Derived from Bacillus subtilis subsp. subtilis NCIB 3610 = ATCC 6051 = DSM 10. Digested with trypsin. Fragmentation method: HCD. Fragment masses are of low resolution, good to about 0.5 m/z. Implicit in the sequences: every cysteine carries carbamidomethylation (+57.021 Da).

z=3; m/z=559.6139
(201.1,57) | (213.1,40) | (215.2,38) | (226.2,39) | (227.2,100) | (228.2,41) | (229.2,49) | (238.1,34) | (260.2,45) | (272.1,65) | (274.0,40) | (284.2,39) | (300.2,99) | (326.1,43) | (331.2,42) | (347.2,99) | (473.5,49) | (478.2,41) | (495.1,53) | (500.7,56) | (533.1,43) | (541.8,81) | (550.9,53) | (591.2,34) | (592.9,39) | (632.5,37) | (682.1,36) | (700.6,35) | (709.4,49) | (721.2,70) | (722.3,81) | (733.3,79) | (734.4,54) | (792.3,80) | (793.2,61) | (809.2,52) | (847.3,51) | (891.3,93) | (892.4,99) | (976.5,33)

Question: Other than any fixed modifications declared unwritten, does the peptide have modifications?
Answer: None.

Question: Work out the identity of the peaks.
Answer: 260.2 b3 | 274.0 y2 | 331.2 y3 | 473.5 y13^3 or y8^2 | 478.2 y4 | 591.2 y5 | 632.5 y11^2 | 709.4 y13^2 | 722.3 y6 | 809.2 y7

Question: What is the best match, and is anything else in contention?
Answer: ASTPGVMSHSMIFGVR 99%

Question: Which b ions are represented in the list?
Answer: b3.

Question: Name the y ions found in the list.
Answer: y2, y3, y4, y5, y6, y7, y11 and y13.